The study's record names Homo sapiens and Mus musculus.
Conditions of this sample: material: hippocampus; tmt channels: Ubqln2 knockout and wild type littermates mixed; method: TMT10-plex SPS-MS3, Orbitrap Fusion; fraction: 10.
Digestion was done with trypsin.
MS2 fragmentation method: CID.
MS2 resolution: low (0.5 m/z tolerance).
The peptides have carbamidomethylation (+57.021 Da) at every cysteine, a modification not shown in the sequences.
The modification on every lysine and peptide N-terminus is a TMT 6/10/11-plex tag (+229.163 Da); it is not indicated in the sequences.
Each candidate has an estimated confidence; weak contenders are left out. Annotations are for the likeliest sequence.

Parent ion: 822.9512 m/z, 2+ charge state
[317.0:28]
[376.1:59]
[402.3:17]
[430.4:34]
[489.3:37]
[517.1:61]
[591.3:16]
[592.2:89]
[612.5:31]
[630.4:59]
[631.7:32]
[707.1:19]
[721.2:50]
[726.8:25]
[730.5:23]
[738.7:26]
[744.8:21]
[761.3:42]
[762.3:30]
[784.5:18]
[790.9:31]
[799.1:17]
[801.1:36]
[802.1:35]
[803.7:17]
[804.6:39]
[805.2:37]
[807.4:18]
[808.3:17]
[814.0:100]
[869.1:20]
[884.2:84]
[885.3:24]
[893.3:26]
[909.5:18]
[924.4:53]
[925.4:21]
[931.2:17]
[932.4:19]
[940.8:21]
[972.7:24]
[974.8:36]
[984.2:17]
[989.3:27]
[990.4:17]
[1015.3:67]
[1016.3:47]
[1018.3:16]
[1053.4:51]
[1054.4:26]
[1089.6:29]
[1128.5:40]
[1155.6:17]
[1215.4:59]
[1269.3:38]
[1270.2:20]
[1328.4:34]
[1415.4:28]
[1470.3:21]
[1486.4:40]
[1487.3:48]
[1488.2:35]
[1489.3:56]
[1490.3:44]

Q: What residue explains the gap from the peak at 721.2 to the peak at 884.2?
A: gap=163.0; residue=tyrosine (Y); residue mass=163.1

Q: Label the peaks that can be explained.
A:
376.1: y1 +K
592.2: y3 +SE
721.2: y4 +E
884.2: y5 +Y
1015.3: y6 +M
1128.5: y7 +L
1215.4: y8 +S
317.0: b1 +S
517.1: b3 +LS
630.4: b4 +L
761.3: b5 +M
924.4: b6 +Y
1053.4: b7 +E
402.3: a2
489.3: a3
814.0: precursor-H2O^2+
885.3: y5 13C
925.4: b6 13C
1016.3: y6 13C
1054.4: b7 13C

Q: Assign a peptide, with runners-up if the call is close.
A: SLSLMYESEK
Certainty: 0.99

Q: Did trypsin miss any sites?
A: No.

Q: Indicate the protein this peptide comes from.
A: Synaptosomal-associated protein 29 (Snap29, Q9ERB0, Mus musculus), residues 63 to 72.

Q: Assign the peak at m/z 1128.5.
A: Assignment for m/z 1128.5: y7, i.e. the last 7 residues (LMYESEK), charge 1+.

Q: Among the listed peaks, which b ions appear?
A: b1, b3, b4, b5, b6 and b7.